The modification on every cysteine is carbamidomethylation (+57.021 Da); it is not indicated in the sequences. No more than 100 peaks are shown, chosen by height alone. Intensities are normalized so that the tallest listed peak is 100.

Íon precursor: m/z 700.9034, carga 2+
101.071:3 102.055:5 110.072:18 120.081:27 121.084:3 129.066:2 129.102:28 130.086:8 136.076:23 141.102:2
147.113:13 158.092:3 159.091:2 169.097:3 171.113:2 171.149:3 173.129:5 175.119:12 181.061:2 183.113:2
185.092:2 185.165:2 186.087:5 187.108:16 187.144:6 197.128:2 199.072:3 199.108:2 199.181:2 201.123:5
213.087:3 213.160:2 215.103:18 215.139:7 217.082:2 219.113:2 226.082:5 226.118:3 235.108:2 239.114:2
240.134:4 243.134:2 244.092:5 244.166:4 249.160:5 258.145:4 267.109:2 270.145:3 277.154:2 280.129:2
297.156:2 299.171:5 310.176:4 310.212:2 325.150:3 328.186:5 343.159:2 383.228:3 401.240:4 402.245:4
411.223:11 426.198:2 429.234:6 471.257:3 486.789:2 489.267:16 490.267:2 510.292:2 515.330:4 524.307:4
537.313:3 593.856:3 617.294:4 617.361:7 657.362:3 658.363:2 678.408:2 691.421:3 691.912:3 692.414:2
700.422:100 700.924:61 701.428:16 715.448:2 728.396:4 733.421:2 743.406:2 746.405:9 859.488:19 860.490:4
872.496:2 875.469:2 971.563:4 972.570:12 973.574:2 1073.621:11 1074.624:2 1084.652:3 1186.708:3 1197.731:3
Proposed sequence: DVLTIIEKPTGSK [confident]
Calculated mass: 1399.7922 Da; Mass error: +0.0 ppm; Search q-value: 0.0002; Neutral mass: 1399.792 Da; Residues the ladder does not order: D1-V2, P9-S12
Ions assigned:
147.113,y1
489.267,y5
617.361,y6
746.405,y7
859.488,y8
972.570,y9
486.789,y9^2
1073.621,y10
537.313,y10^2
1186.708,y11
593.856,y11^2
215.103,b2
328.186,b3
429.234,b4
129.102,y1-H2O
130.086,y1-NH3
471.257,y5-H2O
728.396,y7-H2O
310.176,b3-H2O
411.223,b4-H2O
524.307,b5-H2O
187.108,a2
401.240,a4
343.159,internal PTGS
102.055,imm(E)
490.267,y5 isotope
860.490,y8 isotope
973.574,y9 isotope
1074.624,y10 isotope

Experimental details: Peptides were produced with trypsin as the protease. Data acquired on Q Exactive HF-X.